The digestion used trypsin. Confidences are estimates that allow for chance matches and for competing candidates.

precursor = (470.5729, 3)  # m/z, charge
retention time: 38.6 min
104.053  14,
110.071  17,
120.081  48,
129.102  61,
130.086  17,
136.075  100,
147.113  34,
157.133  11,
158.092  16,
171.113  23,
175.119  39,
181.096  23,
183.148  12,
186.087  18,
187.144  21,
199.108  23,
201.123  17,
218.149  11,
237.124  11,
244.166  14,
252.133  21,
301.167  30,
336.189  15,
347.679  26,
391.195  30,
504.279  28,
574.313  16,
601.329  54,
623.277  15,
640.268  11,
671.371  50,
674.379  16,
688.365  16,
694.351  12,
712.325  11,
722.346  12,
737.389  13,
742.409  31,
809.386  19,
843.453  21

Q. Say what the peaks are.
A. [(136.075, "immonium Y"), (601.329, "y5"), (175.119, "y1"), (391.195, "y3"), (301.167, "y5^2"), (504.279, "y4"), (809.386, "b7"), (688.365, "y6"), (158.092, "y1-17"), (623.277, "b5"), (694.351, "a6"), (722.346, "b6")]

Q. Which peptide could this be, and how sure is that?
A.
* STDRYVSPLSER (99%)

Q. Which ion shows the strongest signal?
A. Identity of m/z 136.075: immonium Y - the immonium ion of tyrosine.

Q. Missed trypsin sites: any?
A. After R4; 1 in total.